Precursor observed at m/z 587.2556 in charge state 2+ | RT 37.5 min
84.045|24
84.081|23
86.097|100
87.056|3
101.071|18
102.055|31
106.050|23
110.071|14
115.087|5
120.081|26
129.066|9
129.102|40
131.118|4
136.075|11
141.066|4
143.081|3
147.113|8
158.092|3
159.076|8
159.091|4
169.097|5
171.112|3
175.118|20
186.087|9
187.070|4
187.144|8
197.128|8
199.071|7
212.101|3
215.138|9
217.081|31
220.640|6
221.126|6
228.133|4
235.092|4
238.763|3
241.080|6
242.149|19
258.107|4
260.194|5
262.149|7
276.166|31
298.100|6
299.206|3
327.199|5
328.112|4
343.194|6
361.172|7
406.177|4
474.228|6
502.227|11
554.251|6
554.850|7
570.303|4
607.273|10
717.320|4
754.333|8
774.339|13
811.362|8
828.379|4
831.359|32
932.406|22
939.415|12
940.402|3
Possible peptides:
  KFSEDFGQES, 0.99
PTMs: none
Chemical formula: C51H72N12O20
Precursor mass error: -1.6 ppm
Intensity explained: 35%
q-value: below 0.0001
Observed mass: 1172.497 Da
Residues whose order the peaks leave open: K1-F2, S3-D5
Fragment assignments: 217.081 [y2-H2O], 102.055 [E immonium], 276.166 [b2], 120.081 [F immonium], 84.045 [E-H2O immonium], 106.050 [y1], 84.081 [K-NH3 immonium], 101.071 [Q immonium], 939.415 [b8], 607.273 [b5], 754.333 [b6], 811.362 [b7], 474.228 [b4-H2O], 235.092 [y2], 406.177 [b7++]
Another precursor seems to contribute: GALTGGYYDTR, 2+, precursor 587.28. Ions: 129.066 [b2], 175.118 [y1], 242.149 [b3], 343.194 [b4], 554.251 [y4], 717.320 [y5], 774.339 [y6], 831.359 [y7], 932.406 [y8]

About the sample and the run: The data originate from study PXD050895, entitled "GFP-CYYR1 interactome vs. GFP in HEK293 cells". The sample was sourced from Homo sapiens. Sample conditions: strain: HEK293; material: cell lysate; extract: GFP-Trap affinity pull-down. The peptides come from proteins digested with trypsin. Instrument and fragmentation method: Q Exactive HF-X, HCD.